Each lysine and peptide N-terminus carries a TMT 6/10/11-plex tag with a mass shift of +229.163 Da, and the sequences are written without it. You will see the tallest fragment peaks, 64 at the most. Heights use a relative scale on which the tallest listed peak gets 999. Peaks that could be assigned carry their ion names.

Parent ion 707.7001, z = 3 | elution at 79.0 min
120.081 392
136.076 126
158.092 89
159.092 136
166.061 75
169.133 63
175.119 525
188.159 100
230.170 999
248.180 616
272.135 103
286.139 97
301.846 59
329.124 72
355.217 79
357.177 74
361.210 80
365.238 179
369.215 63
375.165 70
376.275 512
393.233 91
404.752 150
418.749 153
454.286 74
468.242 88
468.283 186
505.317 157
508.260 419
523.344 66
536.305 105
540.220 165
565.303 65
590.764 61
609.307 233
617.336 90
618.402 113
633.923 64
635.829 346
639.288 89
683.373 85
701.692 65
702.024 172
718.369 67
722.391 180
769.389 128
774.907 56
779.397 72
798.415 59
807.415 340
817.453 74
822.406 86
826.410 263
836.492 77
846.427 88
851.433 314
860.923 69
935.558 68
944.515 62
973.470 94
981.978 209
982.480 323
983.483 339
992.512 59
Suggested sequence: no peptide assigned
Observed mass: 2120.078 Da

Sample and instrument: Species of origin: Haliotis discus hannai. Sample details: run type: fraction series; material: cerebral ganglion; time of day: 00:00 (group D) and 12:00 (group L) mixed in TMT set. The proteins were cleaved with trypsin. Measured on LTQ FT (HCD).